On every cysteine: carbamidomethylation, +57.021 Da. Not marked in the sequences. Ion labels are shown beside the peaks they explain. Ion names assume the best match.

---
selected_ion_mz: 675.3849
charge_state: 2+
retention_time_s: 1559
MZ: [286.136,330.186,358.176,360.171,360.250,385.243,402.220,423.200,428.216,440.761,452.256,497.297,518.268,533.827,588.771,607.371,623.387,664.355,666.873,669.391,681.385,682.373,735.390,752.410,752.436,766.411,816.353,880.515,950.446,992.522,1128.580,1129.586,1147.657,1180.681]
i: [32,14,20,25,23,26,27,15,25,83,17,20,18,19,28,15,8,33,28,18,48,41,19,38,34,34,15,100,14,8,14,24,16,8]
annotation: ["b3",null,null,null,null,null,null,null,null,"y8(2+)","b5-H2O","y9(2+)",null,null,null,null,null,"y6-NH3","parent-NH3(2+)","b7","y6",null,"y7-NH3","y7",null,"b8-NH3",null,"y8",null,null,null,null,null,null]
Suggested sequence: GLDALKANAHLAR - strong, 90%
Formula: C58H100N20O17; Calculated mass: 1348.7575 Da; Precursor mass error: -1.7 ppm; Backbone bonds with an ion: 5 of 12; From protein: Alanine dehydrogenase (CCNA_03689, A0A0H3CC84); Position in protein: 328-340; Precursor neutral mass: 1348.755 Da; Order not shown by the fragments: G1-D3, N8-R13

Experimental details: Species sampled: Caulobacter vibrioides NA1000. Sample conditions: strain: NA1000; material: whole cells. Enzyme used for proteolysis: trypsin. Data acquired on timsTOF Pro.